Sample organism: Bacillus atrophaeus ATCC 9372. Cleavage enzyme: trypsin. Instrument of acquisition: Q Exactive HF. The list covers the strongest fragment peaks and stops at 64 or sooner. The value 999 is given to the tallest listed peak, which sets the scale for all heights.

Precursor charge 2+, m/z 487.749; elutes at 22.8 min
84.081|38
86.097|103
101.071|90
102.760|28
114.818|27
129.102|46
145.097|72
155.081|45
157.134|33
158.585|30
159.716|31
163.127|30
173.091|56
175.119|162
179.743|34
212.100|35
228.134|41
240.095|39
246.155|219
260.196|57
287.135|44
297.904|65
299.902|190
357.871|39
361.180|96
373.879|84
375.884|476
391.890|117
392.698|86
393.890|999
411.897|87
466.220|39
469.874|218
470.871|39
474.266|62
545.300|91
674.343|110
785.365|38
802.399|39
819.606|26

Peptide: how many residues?
It has 9 residues.

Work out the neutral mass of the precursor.
The m/z less the proton mass (1.00728), all multiplied by 2, is 973.483 Da.

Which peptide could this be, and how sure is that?
1. ATQEAIDAR (confidence 99%)

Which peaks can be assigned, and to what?
mz,ion
86.097,imm. L/I
101.071,imm. Q
145.097,a2
155.081,b2-H2O
173.091,b2
175.119,y1
246.155,y2
361.180,y3
392.698,y7-H2O^2
474.266,y4
545.300,y5
674.343,y6
802.399,y7

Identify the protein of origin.
Band 7 domain-containing protein (BATR1942_06930, A0ABM5LX77), residues 189 to 197.

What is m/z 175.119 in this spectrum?
The identity of the m/z 175.119 peak is y1: the last residue (R), charge 1+.